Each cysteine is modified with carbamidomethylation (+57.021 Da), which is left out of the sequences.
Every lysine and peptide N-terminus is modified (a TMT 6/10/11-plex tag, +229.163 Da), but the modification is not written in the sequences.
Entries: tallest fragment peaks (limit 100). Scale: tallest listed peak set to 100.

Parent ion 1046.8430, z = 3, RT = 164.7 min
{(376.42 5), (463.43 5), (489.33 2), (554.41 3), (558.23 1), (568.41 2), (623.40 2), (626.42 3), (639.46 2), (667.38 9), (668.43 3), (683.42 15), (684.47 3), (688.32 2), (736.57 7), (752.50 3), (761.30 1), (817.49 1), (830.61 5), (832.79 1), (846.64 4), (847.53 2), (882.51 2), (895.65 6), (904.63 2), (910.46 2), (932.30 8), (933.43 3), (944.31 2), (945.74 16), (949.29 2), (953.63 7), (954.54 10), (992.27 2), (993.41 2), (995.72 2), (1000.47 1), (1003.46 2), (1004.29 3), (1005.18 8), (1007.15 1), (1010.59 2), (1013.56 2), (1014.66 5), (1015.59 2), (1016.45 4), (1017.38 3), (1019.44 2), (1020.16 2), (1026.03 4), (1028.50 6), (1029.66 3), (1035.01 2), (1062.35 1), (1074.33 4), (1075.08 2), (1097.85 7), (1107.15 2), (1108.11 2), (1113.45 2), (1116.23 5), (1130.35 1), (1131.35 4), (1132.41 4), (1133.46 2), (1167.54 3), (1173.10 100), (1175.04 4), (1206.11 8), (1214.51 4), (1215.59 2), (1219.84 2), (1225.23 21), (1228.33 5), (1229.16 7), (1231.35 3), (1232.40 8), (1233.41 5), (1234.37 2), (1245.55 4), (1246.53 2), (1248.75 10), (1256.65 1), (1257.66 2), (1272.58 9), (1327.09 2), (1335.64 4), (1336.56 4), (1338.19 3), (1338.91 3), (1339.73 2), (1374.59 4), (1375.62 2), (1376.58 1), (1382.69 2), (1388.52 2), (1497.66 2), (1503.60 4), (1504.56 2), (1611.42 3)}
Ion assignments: 376.42: y1; 463.43: y2; 626.42: y3; 683.42: y4; 830.61: y5; 945.74: y6; 1004.29: y16^2; 736.57: b4; 1338.91: b22^2; 684.47: y4+i
Plausible peptides:
1. ACQFPVSLLEECSGVTDAN[Deamidated]FGYSK: 0.70
2. something unlisted: 0.30
Measured neutral mass: 3137.507 Da

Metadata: Sample source (organism): Mus musculus. The study looks for cell-surface interaction partners of the glycan binding protein galectin-1 in mouse myoblasts, since these interactions influence myogenic differentiation. A proximity labeling (APEX) galectin-1 construct biotinylated nearby proteins, which were enriched on streptavidin and quantified by TMT-multiplexed LC-MS/MS. Sample details: strain: C2C12; material: myoblast cells; treatment: APEX-galectin-1 proximity labeling; extract: streptavidin enrichment of biotinylated proteins. The proteins underwent trypsin digestion. The fragmentation method was CID, and the measurements were made on Orbitrap Fusion. Fragment m/z values are accurate only to about 0.5.